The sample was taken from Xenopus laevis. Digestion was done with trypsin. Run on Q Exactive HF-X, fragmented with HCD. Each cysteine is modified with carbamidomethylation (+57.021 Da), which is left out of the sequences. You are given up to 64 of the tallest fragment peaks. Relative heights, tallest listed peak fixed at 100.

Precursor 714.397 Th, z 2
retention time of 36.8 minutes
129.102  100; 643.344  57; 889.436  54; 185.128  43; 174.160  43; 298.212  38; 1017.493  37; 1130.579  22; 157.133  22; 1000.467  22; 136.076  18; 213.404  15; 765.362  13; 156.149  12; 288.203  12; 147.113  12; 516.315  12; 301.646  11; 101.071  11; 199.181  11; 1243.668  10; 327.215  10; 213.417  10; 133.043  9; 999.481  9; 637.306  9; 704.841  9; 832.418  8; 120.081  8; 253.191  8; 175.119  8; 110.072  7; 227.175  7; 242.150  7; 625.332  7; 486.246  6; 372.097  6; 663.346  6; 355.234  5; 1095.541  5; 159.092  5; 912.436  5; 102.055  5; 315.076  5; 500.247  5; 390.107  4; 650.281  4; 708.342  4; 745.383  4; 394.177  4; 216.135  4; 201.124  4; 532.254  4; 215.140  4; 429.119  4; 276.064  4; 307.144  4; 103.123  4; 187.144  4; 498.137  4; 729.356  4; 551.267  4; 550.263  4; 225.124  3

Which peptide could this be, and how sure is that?
AILLQGSNDVELR (high, 99%)

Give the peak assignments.
y1+ at 175.119, y2+ at 288.203, y4+ at 516.315, y6+ at 745.383, y7+ at 832.418, y8+ at 889.436, y9+ at 1017.493, y10+ at 1130.579, y11+ at 1243.668, b2+ at 185.128, b3+ at 298.212, y9-H2O+ at 999.481, y9-NH3+ at 1000.467, y9-H2O++ at 500.247, a2+ at 157.133, internal LLQ at 355.234, immonium Q at 101.071, immonium E at 102.055

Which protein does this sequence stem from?
Fibrillar collagen NC1 domain-containing protein (XELAEV_18032976mg, A0A974HDI8), residues 1294 to 1306 (shared; other genes: 2).

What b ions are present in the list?
b2 and b3.

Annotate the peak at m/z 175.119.
For m/z 175.119, the assignment is y1+: the last residue (R), charge 1+.